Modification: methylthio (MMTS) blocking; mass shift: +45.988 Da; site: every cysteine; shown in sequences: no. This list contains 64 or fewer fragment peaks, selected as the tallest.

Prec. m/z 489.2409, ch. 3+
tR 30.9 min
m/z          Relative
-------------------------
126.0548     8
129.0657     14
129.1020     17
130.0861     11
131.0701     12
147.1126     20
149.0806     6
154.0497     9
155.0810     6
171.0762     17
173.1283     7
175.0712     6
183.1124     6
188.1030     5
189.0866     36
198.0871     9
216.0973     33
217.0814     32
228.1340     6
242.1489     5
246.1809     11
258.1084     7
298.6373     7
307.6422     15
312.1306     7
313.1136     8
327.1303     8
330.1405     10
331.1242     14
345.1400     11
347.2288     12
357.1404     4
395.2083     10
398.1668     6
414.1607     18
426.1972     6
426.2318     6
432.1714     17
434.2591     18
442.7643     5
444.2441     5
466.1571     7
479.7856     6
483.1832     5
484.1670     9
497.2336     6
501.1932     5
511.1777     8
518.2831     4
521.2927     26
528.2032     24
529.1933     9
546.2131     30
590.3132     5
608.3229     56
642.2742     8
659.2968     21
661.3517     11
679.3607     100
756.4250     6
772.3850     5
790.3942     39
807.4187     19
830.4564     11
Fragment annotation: y(1) 147.1126; y(2) 246.1809; y(3) 347.2288; y(4) 434.2591; y(5) 521.2927; y(6) 608.3229; y(7) 679.3607; y(8) 807.4187; b(2) 217.0814; b(3) 331.1242; b(4) 432.1714; b(5) 546.2131; b(6) 659.2968; y(1)-H2O 129.1020; y(1)-NH3 130.0861; y(6)-H2O 590.3132; y(7)-H2O 661.3517; y(8)-NH3 790.3942; y(8)-H2O(2+) 395.2083; b(3)-H2O 313.1136; b(4)-H2O 414.1607; b(5)-H2O 528.2032; b(5)-NH3 529.1933; b(6)-NH3 642.2742; a(2) 189.0866; int SS 175.0712; int NT-CO 188.1030; int NT-H2O 198.0871; int NT 216.0973; int NL 228.1340; int LQ 242.1489; int NTN-H2O 312.1306; int ENT-H2O 327.1303; int NTN 330.1405; int ENT 345.1400
Peptide call: SENTNLQASSSTVK, probability 99%
Formula: C58H100N18O26; Calculated mass: 1464.7056 Da; Precursor mass error: -3.2 ppm; Observed mass: 1464.701 Da; Residues the ladder does not order: S1-E2

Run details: Taxon: Marchantia polymorpha. Digested with trypsin. Setup: Orbitrap Exploris 480, HCD.